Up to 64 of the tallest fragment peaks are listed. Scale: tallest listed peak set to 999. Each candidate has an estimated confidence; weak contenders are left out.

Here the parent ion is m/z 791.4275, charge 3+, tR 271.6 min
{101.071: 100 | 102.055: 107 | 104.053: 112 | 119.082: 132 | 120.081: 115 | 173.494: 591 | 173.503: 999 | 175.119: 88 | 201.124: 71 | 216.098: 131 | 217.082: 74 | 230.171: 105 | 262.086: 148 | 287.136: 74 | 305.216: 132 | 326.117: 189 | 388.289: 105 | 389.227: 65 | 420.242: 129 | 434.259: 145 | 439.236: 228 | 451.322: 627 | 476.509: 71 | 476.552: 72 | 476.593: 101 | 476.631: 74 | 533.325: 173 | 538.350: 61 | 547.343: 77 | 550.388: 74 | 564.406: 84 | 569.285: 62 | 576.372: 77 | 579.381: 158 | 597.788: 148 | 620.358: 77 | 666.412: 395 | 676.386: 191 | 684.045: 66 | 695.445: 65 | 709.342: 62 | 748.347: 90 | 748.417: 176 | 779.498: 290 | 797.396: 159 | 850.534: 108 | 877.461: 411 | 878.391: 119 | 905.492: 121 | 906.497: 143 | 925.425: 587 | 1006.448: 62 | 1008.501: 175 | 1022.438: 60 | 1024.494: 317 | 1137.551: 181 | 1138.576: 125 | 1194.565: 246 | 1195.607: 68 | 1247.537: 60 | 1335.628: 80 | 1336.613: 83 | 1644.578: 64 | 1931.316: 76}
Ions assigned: 101.071 (imm. Q), 102.055 (imm. E), 104.053 (imm. M), 287.136 (internal SQA), 305.216 (whole tag), 420.242 (b1), 451.322 (y1), 533.325 (b2), 579.381 (y2), 620.358 (b3), 666.412 (y3), 748.417 (b4), 779.498 (y4), 850.534 (y5), 877.461 (b5), 1008.501 (b6), 1137.551 (b7), 1194.565 (b8)
Suggested sequence: (tmtpro)-DISQEMEGLSQALSQK(tmtpro) - 0.99
Modifications: a TMTpro tag on the N-terminus and a TMTpro tag on K16 | Calculated mass: 2371.2550 Da | Mass error: +2.4 ppm | Explained intensity: 35% | Backbone bonds with an ion: 13 of 15 | Source protein: Golgb1 protein (Golgb1, B2RWW2) | Taxon: Mus musculus | Order not fixed by the main ion series: L9-Q11

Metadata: Source species: Mus musculus. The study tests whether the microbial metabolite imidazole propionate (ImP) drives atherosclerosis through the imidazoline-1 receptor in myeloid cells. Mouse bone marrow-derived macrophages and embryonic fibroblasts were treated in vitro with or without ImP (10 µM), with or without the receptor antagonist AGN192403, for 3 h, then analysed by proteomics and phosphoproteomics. For digestion, trypsin was used. Tandem mass spectra were obtained on Orbitrap Fusion by means of HCD fragmentation.